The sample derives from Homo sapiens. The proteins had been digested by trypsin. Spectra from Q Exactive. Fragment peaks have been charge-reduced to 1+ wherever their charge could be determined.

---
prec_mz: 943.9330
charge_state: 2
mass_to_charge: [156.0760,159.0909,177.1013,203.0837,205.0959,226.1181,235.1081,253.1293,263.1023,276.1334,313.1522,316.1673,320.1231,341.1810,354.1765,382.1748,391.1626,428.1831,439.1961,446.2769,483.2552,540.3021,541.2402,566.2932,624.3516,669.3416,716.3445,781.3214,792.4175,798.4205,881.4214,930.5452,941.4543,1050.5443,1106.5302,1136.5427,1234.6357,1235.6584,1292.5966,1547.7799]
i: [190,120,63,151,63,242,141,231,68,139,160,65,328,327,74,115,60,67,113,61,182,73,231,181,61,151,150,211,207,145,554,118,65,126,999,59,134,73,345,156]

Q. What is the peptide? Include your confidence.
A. GFDFQWPQPDKPMFF
Estimated probability: 99%
Lower-ranked matches: none

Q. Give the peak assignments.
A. y9 = 1106.5302, y7 = 881.4214, y10 = 1292.5966, b3 = 320.1231, internal-PDK = 341.1810, internal-PQ = 226.1181, y4 = 541.2402, b6 = 781.3214, internal-PQPDK = 566.2932, y2 = 313.1522, y5 = 669.3416, internal-PDKPMF = 716.3445, internal-FD-CO = 235.1081, internal-FQ = 276.1334, Imm-W = 159.0909, internal-FD = 263.1023, a2 = 177.1013, b2 = 205.0959